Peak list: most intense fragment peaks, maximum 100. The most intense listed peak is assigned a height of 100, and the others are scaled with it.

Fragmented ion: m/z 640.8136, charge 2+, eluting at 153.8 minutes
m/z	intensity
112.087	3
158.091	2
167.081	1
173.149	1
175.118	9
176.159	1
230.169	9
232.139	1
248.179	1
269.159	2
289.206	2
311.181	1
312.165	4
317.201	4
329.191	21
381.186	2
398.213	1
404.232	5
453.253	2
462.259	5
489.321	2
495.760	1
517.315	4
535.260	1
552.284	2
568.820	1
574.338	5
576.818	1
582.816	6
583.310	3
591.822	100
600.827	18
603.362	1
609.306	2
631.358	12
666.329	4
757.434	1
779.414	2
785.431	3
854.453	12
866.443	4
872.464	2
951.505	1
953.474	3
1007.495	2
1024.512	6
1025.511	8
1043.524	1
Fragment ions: 112.087 (imm. R-NH3); 158.091 (y1-NH3); 175.118 (y1); 230.169 (tag ion); 232.139 (y2); 289.206 (a1); 311.181 (y3-H2O); 312.165 (y3-NH3); 317.201 (b1); 329.191 (y3); 398.213 (y4-H3PO4); 404.232 (b2); 489.321 (a3); 517.315 (b3); 552.284 (y6-H3PO4); 574.338 (b4); 591.822 (p-H3PO4++); 603.362 (a5); 609.306 (y7-H3PO4); 631.358 (b5); 666.329 (y8-H3PO4); 757.434 (a7); 779.414 (y9-H3PO4); 785.431 (b7); 854.453 (b8-H3PO4); 866.443 (y10-H3PO4); 951.505 (b9-H3PO4)
Match: [TMT6plex]-SSLGGPGS[Phospho]PGR
Confidence in the match: 0.99
PTMs: a TMT 6/10/11-plex tag on the N-terminus and phosphorylation on S8
Formula: C47[13C]4H87N15[15N]O20P
Share of listed intensity explained: 76%
Protein match: Uncharacterized protein (CHLRE_06g289600v5, A0A2K3DQB5)
Species: Chlamydomonas reinhardtii
Measured neutral mass: 1279.613 Da
Stretches of unproven order: P6-G7

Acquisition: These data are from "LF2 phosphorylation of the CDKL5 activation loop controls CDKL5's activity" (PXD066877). The sample derives from Chlamydomonas reinhardtii. Conditions of this sample: method: TMT 6-plex, Q Exactive Plus. The proteins underwent trypsin digestion. Fragmentation = HCD.